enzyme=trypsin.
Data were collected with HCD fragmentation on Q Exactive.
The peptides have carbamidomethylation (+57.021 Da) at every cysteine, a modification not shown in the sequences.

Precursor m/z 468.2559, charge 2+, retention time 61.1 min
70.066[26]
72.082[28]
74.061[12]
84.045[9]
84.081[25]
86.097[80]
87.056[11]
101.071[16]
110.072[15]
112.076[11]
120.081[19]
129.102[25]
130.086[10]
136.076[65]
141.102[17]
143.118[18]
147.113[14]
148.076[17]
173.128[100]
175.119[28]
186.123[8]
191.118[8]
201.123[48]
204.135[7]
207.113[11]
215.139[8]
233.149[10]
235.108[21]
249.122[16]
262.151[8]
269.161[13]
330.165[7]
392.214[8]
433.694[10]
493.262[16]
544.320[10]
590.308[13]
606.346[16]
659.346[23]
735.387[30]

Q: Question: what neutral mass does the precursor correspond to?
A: It comes to 934.497 Da, via (m/z − 1.00728) × 2.

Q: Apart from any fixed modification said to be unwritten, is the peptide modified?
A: No.

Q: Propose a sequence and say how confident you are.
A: SLEITSTGK
Certainty: 99%

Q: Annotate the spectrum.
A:
173.128 a2
86.097 imm. L/I
201.123 b2
735.387 y7
129.102 y1-H2O
84.081 imm. K-NH3
493.262 y5
606.346 y6
147.113 y1
74.061 imm. T
130.086 y1-NH3
84.045 imm. E-H2O
215.139 internal IT
392.214 y4
186.123 y2-H2O
330.165 b3
204.135 y2

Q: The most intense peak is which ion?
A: m/z 173.128 is identified as a2, representing the first 2 residues (SL), charge 1+, minus CO.

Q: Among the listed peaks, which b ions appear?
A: b2 and b3.

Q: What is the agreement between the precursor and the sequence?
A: By calculation the m/z is 468.2558, which means an error of +0.1 ppm.